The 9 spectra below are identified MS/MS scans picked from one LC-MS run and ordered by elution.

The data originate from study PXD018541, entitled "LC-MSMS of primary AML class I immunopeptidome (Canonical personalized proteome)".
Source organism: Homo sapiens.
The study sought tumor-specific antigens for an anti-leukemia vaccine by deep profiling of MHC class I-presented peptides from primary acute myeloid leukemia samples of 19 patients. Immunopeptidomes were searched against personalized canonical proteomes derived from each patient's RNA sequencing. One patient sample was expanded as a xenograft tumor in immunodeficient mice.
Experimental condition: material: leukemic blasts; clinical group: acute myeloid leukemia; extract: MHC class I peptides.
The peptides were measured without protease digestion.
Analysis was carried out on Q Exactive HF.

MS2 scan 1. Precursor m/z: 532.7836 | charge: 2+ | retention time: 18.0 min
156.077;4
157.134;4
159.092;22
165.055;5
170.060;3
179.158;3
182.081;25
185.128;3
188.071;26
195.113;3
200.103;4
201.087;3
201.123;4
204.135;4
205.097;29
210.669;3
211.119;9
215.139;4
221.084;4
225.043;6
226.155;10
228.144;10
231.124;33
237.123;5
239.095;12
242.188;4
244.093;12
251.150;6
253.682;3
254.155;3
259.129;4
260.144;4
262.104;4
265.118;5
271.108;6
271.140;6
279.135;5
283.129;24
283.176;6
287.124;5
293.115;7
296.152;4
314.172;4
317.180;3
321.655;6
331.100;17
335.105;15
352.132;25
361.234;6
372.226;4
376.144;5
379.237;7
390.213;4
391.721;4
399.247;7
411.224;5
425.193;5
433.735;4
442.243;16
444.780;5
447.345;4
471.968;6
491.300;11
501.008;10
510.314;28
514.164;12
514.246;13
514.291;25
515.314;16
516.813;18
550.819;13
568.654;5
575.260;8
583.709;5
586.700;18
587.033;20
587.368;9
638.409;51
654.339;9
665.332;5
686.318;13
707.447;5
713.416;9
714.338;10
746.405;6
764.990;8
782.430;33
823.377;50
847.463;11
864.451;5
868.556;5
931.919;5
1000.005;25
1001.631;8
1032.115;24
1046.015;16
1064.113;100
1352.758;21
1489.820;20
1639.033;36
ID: KLHSGMKTY
Match confidence: 98%
Matched intensity: 17%; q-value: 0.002
Matched peaks: 182.081 y1; 242.188 b2; 265.118 y2-H2O; 283.129 y2; 361.234 b3-H2O; 391.721 b7++; 411.224 y3; 433.735 b8-NH3++; 442.243 b8++; 654.339 b6; 686.318 y6; 782.430 b7; 823.377 y7

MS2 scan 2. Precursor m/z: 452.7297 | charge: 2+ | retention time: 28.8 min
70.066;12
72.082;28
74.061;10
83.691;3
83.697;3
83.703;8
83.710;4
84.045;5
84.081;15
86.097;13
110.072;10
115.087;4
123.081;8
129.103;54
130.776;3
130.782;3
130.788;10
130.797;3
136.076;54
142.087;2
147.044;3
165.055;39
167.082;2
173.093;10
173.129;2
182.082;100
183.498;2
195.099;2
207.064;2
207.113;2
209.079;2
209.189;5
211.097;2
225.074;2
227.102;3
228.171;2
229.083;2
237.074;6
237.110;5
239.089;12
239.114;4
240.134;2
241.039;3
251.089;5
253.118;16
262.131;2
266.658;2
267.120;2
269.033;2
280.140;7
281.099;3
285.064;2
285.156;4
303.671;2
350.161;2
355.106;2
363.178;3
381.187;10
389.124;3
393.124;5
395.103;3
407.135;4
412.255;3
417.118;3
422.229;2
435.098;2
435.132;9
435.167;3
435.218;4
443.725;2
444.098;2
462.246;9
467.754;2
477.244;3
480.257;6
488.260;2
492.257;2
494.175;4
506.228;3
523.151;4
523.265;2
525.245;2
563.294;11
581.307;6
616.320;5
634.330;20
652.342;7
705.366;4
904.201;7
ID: AAHTVTAAY
Match confidence: 99%
Matched intensity: 48%; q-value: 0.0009
Matched peaks: 72.082 immonium V; 74.061 immonium T; 110.072 immonium H; 115.087 a2; 136.076 immonium Y; 173.093 internal TA; 182.082 y1; 239.114 internal HT; 253.118 y2; 262.131 b3-H2O; 280.140 b3; 363.178 b4-H2O; 381.187 b4; 443.725 p-H2O++; 462.246 b5-H2O; 480.257 b5; 563.294 b6-H2O; 581.307 b6; 634.330 b7-H2O; 652.342 b7; 705.366 b8-H2O

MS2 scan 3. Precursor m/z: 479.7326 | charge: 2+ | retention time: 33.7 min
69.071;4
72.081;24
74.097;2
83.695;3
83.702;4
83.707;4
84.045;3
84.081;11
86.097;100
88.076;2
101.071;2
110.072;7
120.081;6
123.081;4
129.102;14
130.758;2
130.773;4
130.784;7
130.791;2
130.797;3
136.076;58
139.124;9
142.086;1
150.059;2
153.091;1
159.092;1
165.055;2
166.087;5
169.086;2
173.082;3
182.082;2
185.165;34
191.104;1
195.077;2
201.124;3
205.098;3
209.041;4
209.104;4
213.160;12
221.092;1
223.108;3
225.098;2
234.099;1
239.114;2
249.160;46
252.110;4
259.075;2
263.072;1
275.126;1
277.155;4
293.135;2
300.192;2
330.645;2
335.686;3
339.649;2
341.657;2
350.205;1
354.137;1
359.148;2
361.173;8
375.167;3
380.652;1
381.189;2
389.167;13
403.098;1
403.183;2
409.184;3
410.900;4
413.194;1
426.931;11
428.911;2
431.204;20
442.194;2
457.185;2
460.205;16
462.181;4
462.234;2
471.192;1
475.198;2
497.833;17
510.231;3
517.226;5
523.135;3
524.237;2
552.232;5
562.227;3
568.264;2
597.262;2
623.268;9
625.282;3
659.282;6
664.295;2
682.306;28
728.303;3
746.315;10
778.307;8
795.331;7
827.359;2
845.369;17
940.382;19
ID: IYGGHHAGF
Match confidence: 99%
Matched intensity: 47%; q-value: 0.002
Matched peaks: 86.097 immonium L/I; 110.072 immonium H; 120.081 immonium F; 136.076 immonium Y; 166.087 y1; 205.098 y2-H2O; 209.104 internal HA; 221.092 internal YG; 223.108 y2; 249.160 a2; 252.110 internal GGH; 275.126 internal HH; 277.155 b2; 341.657 y7++; 389.167 internal GGHH; 403.183 internal GHHA; 413.194 y4-H2O; 431.204 y4; 568.264 y5; 625.282 y6; 682.306 y7; 845.369 y8

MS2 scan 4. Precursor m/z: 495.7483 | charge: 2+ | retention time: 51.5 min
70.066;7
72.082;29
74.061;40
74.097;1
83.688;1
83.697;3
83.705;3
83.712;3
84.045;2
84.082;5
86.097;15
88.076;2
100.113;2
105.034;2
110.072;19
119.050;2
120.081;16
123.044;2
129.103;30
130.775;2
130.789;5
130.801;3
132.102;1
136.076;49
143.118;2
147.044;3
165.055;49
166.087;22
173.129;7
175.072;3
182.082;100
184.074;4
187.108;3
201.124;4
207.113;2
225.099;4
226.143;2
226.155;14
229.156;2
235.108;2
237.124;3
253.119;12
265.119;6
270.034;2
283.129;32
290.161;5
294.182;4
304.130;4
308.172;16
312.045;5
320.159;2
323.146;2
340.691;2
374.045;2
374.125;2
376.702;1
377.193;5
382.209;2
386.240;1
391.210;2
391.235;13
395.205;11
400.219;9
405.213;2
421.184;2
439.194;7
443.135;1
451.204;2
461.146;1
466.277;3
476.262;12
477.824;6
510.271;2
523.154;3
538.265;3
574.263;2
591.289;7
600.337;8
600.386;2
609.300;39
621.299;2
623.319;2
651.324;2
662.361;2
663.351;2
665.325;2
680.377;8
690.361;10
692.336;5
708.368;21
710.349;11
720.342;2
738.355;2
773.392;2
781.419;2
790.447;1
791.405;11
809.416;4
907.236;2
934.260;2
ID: GLHSVDVTY
Match confidence: 99%
Matched intensity: 57%; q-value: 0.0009
Matched peaks: 72.082 immonium V; 74.061 immonium T; 86.097 immonium L/I; 110.072 immonium H; 136.076 immonium Y; 143.118 a2; 182.082 y1; 187.108 internal SV; 225.099 internal HS; 265.119 y2-H2O; 283.129 y2; 290.161 b3-H2O; 308.172 b3; 377.193 b4-H2O; 395.205 b4; 405.213 b8++; 439.194 internal HSVD; 476.262 b5-H2O; 591.289 b6-H2O; 609.300 b6; 680.377 a7; 690.361 b7-H2O; 708.368 b7; 781.419 a8; 791.405 b8-H2O; 809.416 b8
Likely also present: SLKGVDPKF, 2+, precursor 495.79. Ions: 166.087 y1; 201.124 b2; 294.182 y2; 386.240 b4; 391.235 y3; 600.337 b6; 790.447 y7

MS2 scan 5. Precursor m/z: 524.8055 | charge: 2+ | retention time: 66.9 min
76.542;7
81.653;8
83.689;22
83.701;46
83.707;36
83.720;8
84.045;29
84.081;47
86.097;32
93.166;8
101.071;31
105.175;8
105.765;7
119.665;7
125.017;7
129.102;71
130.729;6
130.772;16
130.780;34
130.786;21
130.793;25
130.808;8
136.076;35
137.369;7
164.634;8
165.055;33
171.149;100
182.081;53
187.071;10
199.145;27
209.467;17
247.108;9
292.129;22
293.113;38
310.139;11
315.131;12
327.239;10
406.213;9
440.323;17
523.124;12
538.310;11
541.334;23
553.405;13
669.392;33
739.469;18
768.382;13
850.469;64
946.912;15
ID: VVKLLGEQY
Match confidence: 99%
Matched intensity: 51%; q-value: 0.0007
Matched peaks: 84.045 immonium E-H2O; 84.081 immonium K-NH3; 86.097 immonium L/I; 101.071 immonium Q; 136.076 immonium Y; 171.149 a2; 182.081 y1; 199.145 b2; 292.129 y2-H2O; 293.113 y2-NH3; 310.139 y2; 315.131 internal GEQ; 327.239 b3; 440.323 b4; 553.405 b5; 739.469 b7; 850.469 y7

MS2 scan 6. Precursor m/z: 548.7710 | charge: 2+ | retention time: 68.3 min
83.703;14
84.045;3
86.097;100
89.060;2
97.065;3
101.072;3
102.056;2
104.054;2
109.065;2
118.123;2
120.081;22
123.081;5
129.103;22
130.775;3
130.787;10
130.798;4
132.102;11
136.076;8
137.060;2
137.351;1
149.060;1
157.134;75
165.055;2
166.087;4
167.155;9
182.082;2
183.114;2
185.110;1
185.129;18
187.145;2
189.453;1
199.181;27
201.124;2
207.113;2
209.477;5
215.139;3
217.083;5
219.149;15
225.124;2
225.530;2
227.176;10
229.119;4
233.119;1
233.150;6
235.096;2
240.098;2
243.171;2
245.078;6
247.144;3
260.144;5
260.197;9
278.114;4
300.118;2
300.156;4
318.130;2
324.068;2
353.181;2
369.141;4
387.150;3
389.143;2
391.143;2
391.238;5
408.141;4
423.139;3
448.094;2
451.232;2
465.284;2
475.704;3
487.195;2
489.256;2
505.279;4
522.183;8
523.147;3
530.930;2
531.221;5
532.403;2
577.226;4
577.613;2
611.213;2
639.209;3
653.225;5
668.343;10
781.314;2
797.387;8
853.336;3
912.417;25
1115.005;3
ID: ALDEYNMKI
Match confidence: 99%
Matched intensity: 54%; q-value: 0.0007
Matched peaks: 84.045 immonium E-H2O; 86.097 immonium L/I; 102.056 immonium E; 104.054 immonium M; 132.102 y1; 136.076 immonium Y; 157.134 a2; 185.129 b2; 201.124 internal LD-CO; 217.083 internal DE-CO; 229.119 internal LD; 243.171 y2-NH3; 245.078 internal DE; 260.144 internal MK; 260.197 y2; 278.114 internal YN; 300.156 b3; 391.238 y3; 408.141 internal DEY; 505.279 y4; 522.183 internal DEYN; 668.343 y5; 797.387 y6; 912.417 y7

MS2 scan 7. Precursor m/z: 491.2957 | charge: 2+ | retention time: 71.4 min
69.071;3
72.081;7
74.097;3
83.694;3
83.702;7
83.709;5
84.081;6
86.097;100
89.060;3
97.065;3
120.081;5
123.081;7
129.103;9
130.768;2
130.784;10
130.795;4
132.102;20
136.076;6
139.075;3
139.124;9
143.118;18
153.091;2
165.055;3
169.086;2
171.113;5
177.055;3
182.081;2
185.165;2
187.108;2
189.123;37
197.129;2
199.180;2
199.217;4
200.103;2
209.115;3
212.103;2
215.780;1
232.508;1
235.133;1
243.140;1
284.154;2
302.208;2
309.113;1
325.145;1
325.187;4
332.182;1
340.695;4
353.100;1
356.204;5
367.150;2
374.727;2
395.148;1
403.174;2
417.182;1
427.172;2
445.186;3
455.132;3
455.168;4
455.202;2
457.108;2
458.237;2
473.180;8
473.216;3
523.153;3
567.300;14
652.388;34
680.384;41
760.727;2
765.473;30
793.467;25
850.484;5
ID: AQRPNLIGL
Match confidence: 99%
Matched intensity: 63%; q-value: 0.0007
Matched peaks: 86.097 immonium L/I; 132.102 y1; 171.113 y2-H2O; 189.123 y2; 200.103 b2; 212.103 internal PN; 284.154 b5++; 302.208 y3; 325.187 internal PNL; 332.182 b6-NH3++; 340.695 b6++; 356.204 b3; 567.300 b5; 652.388 a6; 680.384 b6; 765.473 a7; 793.467 b7; 850.484 b8

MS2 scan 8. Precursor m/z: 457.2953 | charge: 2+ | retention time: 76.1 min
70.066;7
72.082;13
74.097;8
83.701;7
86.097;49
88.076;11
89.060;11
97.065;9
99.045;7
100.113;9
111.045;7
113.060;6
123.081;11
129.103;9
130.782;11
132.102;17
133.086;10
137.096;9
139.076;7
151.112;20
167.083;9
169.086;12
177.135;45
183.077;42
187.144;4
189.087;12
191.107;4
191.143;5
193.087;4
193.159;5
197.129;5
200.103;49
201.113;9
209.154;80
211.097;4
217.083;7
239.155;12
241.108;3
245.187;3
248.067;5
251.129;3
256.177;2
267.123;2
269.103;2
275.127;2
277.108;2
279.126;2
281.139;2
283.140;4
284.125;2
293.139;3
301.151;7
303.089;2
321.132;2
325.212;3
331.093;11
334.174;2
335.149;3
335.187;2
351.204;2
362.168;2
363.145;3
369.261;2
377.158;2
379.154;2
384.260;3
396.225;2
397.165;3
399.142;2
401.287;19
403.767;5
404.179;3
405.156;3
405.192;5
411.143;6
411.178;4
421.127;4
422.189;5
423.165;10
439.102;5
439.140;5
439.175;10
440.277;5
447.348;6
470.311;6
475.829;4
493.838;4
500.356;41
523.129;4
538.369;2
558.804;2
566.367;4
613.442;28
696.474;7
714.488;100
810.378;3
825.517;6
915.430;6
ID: AQTLVRIL
Match confidence: 99%
Matched intensity: 42%; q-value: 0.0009
Matched peaks: 72.082 immonium V; 86.097 immonium L/I; 132.102 y1; 183.077 b2-NH3; 200.103 b2; 245.187 y2; 256.177 internal VR; 283.140 b3-H2O; 284.125 b3-NH3; 301.151 b3; 369.261 internal LVR; 384.260 y3-NH3; 396.225 b4-H2O; 401.287 y3; 470.311 internal TLVR; 500.356 y4; 613.442 y5; 696.474 y6-H2O; 714.488 y6; 825.517 y7-NH3

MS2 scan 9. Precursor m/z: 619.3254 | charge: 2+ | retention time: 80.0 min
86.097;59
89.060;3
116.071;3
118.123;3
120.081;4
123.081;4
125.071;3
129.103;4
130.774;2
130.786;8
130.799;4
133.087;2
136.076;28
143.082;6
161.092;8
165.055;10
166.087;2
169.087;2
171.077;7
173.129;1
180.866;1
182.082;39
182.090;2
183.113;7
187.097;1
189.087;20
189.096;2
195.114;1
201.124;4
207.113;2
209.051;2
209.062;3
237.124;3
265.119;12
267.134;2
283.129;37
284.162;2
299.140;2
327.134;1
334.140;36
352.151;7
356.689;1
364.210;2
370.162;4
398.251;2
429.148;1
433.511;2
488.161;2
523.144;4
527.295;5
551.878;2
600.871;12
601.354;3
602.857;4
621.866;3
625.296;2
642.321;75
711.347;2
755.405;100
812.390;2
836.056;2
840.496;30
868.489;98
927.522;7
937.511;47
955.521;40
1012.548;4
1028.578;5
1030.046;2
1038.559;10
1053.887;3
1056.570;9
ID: RQLEDILSTY
Match confidence: 99%
Matched intensity: 79%; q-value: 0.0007
Matched peaks: 86.097 immonium L/I; 136.076 immonium Y; 161.092 internal ST-CO; 171.077 internal ST-H2O; 173.129 internal LS-CO; 182.082 y1; 183.113 internal LS-H2O; 189.087 internal ST; 201.124 internal LS; 265.119 y2-H2O; 283.129 y2; 352.151 y3-H2O; 370.162 y3; 398.251 b3; 527.295 b4; 625.296 b5-NH3; 642.321 b5; 755.405 b6; 840.496 a7; 868.489 b7; 927.522 a8; 937.511 b8-H2O; 955.521 b8; 1028.578 a9; 1038.559 b9-H2O; 1056.570 b9